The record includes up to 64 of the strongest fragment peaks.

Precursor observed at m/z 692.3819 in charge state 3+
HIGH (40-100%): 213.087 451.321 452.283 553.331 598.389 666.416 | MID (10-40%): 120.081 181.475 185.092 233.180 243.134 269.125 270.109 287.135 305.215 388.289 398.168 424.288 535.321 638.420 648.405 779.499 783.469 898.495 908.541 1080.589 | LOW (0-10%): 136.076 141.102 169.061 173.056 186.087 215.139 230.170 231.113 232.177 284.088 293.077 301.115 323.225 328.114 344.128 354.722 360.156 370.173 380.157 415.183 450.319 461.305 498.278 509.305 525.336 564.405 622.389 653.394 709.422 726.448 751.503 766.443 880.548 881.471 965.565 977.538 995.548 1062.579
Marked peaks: 451.321 -> y1, 598.389 -> y2, 726.448 -> y3, 783.469 -> y4, 898.495 -> y5, 995.548 -> y6, 498.278 -> y6++, 452.283 -> b1, 553.331 -> b2, 666.416 -> b3, 779.499 -> b4, 908.541 -> b5, 965.565 -> b6, 1080.589 -> b7, 709.422 -> y3-NH3, 766.443 -> y4-NH3, 881.471 -> y5-NH3, 977.538 -> y6-H2O, 535.321 -> b2-H2O, 648.405 -> b3-H2O, 1062.579 -> b7-H2O, 424.288 -> a1, 525.336 -> a2, 638.420 -> a3, 751.503 -> a4, 880.548 -> a5, 173.056 -> internal-GD, 185.092 -> internal-DP-CO, 186.087 -> internal-GQ, 213.087 -> internal-DP, 215.139 -> internal-TI, 243.134 -> internal-LE, 270.109 -> internal-GDP, 301.115 -> internal-DGQ, 328.114 -> internal-DPD, 398.168 -> internal-PDGQ, 415.183 -> internal-LEGD, 120.081 -> imm(F), 305.215 -> cleaved tag
Leading candidate: [TMTpro]-FTILEGDPDGQFK[TMTpro] (99%)
Monoisotopic mass: 2074.1232 Da; Error: +0.3 ppm; Matched intensity: 81%; Bonds covered: 12 of 12; Protein match: Cadherin-15 (Cdh15, P33146); Protein positions: 297-309; Taxon: Mus musculus; Measured neutral mass: 2074.124 Da

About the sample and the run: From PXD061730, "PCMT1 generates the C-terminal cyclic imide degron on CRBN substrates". The study covers Homo sapiens and Mus musculus. Experimental condition: run type: fraction series; material: hippocampus; tmt channels: wild type and Crbn knockout mice (4 each); fraction: 10. Peptides were generated by digestion with trypsin. The spectra come from Orbitrap Eclipse, and fragmentation was by HCD.